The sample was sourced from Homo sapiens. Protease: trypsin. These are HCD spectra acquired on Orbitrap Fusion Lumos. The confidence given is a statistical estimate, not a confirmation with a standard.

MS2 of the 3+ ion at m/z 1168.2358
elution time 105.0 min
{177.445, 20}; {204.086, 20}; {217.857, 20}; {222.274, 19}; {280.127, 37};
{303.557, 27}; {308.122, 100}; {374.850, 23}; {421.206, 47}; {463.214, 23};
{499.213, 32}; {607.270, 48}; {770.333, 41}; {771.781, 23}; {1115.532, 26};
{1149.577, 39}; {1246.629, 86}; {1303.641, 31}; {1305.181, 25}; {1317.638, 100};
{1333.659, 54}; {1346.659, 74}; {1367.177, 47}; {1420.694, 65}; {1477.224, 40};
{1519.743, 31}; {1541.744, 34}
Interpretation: (+57.02)-SYIEGYVPSQADVAVFEAVSSPPPADLC(+57.02)HALR 35%; other 65%
Neutral mass: 3501.686 Da
Peak labels: a2 280.127 | b2 308.122 | b3 421.206 | internal-YIEG 463.214 | internal-PSQAD 499.213 | b5 607.270 | b6 770.333 | y10 1149.577 | y11 1246.629 | y25++ 1317.638 | y12 1333.659 | y26++ 1367.177 | y13 1420.694 | y28++ 1477.224 | y29++ 1541.744